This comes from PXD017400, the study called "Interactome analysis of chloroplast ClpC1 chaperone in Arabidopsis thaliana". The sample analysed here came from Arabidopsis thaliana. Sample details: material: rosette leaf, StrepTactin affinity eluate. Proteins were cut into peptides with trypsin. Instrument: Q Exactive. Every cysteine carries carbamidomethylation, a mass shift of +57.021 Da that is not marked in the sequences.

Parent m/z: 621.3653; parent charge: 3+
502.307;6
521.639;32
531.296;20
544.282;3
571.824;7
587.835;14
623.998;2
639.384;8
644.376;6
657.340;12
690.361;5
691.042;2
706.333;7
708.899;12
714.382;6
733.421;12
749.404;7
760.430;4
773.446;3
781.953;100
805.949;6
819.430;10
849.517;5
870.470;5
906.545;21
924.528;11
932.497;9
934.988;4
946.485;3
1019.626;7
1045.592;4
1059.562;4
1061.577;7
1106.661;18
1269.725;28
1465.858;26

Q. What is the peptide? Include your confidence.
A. SIVPPVYSIGPLHLLEK
ID confidence: 99%
Also possible: none close

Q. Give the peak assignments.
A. 639.384 is y(5)+ | 849.517 is y(7)+ +PL | 906.545 is y(8)+ +G | 1019.626 is y(9)+ +I | 1106.661 is y(10)+ +S | 1269.725 is y(11)+ +Y | 1465.858 is y(13)+ +PV | 733.421 is y(13)++ | 781.953 is y(14)++ +P | 521.639 is y(14)+++ | 773.446 is y(14)-NH3++ | 544.282 is int. PPVYS